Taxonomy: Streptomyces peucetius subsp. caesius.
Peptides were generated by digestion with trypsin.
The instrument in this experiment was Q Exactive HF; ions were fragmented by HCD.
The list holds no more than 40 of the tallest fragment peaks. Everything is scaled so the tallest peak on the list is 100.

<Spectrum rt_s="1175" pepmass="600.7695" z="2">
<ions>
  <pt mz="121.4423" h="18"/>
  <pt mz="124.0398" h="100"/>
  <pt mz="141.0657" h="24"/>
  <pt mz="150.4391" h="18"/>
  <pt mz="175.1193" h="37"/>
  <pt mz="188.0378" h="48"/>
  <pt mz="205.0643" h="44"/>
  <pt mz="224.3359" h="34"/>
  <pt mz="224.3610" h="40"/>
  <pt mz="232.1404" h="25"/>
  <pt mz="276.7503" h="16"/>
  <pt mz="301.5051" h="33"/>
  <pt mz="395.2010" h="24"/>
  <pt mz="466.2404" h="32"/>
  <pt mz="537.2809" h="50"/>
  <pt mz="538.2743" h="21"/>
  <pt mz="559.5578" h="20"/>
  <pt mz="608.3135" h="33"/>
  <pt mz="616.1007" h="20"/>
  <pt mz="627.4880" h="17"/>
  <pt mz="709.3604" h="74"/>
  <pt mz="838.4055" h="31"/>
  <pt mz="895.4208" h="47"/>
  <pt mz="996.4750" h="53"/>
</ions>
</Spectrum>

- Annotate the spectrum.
  175.1193 y1 +R, 232.1404 y2 +G, 395.2010 y3 +Y, 466.2404 y4 +A, 537.2809 y5 +A, 608.3135 y6 +A, 709.3604 y7 +T, 838.4055 y8 +E, 895.4208 y9 +G, 996.4750 y10 +T, 205.0643 b2 +GM[Oxidation], 141.0657 b2-CH4SO

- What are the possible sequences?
  GM[Oxidation]TGETAAAYGR
Estimated probability: 99%

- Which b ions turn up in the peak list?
  b2.

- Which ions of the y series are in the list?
  y1, y2, y3, y4, y5, y6, y7, y8, y9 and y10.